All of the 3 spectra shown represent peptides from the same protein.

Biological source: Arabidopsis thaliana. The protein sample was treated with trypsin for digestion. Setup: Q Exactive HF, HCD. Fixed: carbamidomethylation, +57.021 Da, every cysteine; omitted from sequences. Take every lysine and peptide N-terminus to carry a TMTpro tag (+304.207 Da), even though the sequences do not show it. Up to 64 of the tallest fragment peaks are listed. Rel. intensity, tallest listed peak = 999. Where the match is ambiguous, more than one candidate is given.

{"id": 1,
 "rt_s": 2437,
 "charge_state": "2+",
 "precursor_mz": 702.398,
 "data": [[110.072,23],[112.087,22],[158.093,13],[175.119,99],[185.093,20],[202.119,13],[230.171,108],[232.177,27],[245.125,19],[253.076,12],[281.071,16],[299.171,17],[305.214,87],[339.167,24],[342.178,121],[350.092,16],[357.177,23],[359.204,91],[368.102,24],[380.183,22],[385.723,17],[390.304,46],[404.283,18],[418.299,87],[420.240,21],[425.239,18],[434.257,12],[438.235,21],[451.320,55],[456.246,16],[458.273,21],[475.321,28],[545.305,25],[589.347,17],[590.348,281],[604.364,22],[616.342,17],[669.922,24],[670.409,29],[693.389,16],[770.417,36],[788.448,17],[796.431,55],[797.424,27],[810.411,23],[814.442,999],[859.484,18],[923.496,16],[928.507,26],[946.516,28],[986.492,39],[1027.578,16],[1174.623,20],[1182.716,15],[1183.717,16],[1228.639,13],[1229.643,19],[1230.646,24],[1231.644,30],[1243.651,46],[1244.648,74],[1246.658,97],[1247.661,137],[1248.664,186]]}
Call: LGDPTASVPSR (confidence 99%)
Matched peaks: 175.119 [y1]; 359.204 [y3]; 458.273 [y4]; 545.305 [y5]; 616.342 [y6]; 814.442 [y8]; 986.492 [y10]; 418.299 [b1]; 475.321 [b2]; 590.348 [b3]; 788.448 [b5]; 859.484 [b6]; 946.516 [b7]; 158.093 [y1-NH3]; 245.125 [y2-NH3]; 342.178 [y3-NH3]; 796.431 [y8-H2O]; 928.507 [b7-H2O]; 1027.578 [b8-H2O]; 390.304 [a1]; 693.389 [p-H2O++]; 185.093 [PS internal]; 357.177 [PTAS internal]; 456.246 [PTASV internal]; 112.087 [immonium R-NH3]; 305.214 [tag ion]

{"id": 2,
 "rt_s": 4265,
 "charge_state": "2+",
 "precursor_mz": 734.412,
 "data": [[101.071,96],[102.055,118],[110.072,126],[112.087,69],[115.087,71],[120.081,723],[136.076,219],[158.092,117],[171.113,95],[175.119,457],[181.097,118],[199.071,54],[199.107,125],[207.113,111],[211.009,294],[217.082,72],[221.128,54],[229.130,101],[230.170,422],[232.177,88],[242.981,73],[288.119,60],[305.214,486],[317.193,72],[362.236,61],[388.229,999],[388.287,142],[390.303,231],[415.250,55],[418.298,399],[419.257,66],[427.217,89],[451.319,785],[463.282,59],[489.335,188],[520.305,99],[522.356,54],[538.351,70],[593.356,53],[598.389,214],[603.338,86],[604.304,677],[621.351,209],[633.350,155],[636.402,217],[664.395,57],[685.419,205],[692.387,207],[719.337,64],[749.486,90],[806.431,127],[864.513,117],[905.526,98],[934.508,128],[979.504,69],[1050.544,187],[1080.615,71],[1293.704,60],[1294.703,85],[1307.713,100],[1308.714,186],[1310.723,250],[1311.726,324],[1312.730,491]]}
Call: IAFLDTDAAAR (confidence 99%)
Matched peaks: 175.119 [y1]; 317.193 [y3]; 388.229 [y4]; 604.304 [y6]; 719.337 [y7]; 418.298 [b1]; 489.335 [b2]; 636.402 [b3]; 749.486 [b4]; 864.513 [b5]; 1293.704 [b10]; 158.092 [y1-NH3]; 229.130 [y2-NH3]; 390.303 [a1]; 288.119 [TDA internal]; 112.087 [immonium R-NH3]; 120.081 [immonium F]; 305.214 [tag ion]; 1294.703 [b10 isotope]

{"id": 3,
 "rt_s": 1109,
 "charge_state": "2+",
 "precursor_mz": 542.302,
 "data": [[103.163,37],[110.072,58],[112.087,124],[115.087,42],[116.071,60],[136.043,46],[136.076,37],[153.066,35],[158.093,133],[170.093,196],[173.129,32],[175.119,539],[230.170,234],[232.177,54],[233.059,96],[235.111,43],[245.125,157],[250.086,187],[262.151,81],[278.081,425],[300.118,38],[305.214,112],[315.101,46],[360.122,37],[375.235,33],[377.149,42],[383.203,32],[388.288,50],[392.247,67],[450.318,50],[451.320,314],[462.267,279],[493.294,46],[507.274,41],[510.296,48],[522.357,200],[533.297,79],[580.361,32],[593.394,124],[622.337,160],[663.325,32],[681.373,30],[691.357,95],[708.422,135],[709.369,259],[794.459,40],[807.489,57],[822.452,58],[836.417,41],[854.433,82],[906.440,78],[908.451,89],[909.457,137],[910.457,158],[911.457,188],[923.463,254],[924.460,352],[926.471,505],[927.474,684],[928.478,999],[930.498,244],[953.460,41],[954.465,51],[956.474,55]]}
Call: STESISR (confidence 99%)
Matched peaks: 175.119 [y1]; 262.151 [y2]; 375.235 [y3]; 462.267 [y4]; 392.247 [b1]; 493.294 [b2]; 622.337 [b3]; 709.369 [b4]; 822.452 [b5]; 158.093 [y1-NH3]; 245.125 [y2-NH3]; 691.357 [b4-H2O]; 681.373 [a4]; 794.459 [a5]; 533.297 [p-H2O++]; 112.087 [immonium R-NH3]; 305.214 [tag ion]

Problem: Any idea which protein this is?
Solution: Glycerol-3-phosphate dehydrogenase SDP6, mitochondrial (SDP6, Q9SS48).

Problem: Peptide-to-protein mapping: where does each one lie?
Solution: LGDPTASVPSR (48-58), STESISR (414-420), IAFLDTDAAAR (571-581).

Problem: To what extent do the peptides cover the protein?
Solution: They cover 29 of 629 residues (5%).